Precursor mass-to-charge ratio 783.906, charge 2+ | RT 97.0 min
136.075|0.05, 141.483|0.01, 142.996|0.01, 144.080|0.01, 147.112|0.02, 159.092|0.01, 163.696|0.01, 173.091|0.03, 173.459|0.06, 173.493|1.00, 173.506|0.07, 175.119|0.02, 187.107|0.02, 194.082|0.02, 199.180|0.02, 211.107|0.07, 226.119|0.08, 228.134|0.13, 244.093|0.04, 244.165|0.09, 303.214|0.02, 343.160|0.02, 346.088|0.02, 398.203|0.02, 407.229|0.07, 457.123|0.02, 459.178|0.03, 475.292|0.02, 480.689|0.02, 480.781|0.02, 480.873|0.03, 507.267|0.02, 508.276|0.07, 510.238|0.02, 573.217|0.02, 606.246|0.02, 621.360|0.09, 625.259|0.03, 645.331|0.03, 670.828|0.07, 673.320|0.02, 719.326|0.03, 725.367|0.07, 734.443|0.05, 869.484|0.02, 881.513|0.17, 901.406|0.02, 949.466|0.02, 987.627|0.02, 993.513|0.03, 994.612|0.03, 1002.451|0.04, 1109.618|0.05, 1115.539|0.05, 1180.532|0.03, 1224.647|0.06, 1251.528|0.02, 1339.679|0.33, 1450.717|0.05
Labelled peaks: 136.075 [imm Y]; 147.112 [y1]; 211.107 [b2-17]; 228.134 [b2]; 244.093 [int QD]; 244.165 [y2]; 343.160 [b3]; 346.088 [int DDD]; 407.229 [y3]; 475.292 [int FIIT]; 508.276 [y4]; 573.217 [b5]; 621.360 [y5]; 725.367 [y12-18^2+]; 734.443 [y6]; 881.513 [y7]; 1109.618 [y9]; 1224.647 [y10]; 1339.679 [y11]; 1450.717 [y12-17]
Proposed peptide: VQDDDIFIITYPK
Reliability: very high, 99%
Modifications: none
Elemental formula: C73H111N15O23
Theoretical neutral mass: 1565.7977 Da
Explained intensity: 41%
Protein's organism: Sus scrofa
Measured neutral mass: 1565.797 Da
Residues whose order the peaks leave open: V1-Q2

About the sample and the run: Sample: Sus scrofa. The protease here was trypsin. Instrument | Orbitrap Fusion.